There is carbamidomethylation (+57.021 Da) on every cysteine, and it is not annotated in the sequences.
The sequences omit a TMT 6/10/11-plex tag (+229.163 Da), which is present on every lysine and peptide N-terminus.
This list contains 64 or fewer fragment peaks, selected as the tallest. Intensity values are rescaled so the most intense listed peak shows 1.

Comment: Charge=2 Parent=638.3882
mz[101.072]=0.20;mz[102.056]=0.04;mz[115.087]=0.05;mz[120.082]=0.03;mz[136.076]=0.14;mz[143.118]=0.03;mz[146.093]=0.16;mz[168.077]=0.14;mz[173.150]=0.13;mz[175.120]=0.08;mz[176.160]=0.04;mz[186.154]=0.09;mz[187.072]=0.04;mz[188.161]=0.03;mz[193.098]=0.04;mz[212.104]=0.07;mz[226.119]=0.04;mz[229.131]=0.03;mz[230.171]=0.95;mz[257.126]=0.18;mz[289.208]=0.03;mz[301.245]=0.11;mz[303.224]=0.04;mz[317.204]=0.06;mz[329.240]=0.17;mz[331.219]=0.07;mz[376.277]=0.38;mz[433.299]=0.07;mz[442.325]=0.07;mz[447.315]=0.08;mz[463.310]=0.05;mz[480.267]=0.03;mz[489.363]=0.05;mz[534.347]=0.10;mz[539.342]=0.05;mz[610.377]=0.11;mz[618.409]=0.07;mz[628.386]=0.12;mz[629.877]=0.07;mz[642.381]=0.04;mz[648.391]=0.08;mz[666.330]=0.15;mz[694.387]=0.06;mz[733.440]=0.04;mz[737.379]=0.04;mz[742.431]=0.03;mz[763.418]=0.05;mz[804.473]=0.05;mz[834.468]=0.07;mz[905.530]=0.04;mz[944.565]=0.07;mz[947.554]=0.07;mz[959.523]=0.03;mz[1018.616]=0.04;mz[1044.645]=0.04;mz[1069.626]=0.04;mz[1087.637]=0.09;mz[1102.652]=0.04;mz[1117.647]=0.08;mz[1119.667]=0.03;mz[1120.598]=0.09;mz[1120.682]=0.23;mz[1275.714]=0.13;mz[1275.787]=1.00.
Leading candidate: VLADNASK (confident, 99%)
Formula: C50[13C]8H100N12[15N]2O17
Calculated mass: 1274.7600 Da
Backbone bonds with an ion: 7 of 7
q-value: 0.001
Observed mass: 1274.762 Da
Fragment annotation: 230.17 = tag ion, 301.25 = a1, 329.24 = b1, 376.28 = y1, 442.33 = b2, 463.31 = y2, 534.35 = y3, 610.38 = b4-H2O, 628.39 = b4, 629.88 = prec-NH3(2+), 648.39 = y4, 742.43 = b5, 763.42 = y5

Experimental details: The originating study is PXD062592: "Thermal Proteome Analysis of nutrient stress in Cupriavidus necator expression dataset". Sample source (organism): Cupriavidus necator H16. Experimental condition: strain: H16; material: cells. The peptides result from digestion with trypsin. Instrument used: Q Exactive. The peak lists were processed by MaxQuant, which moves fragments of known charge to their 1+ m/z.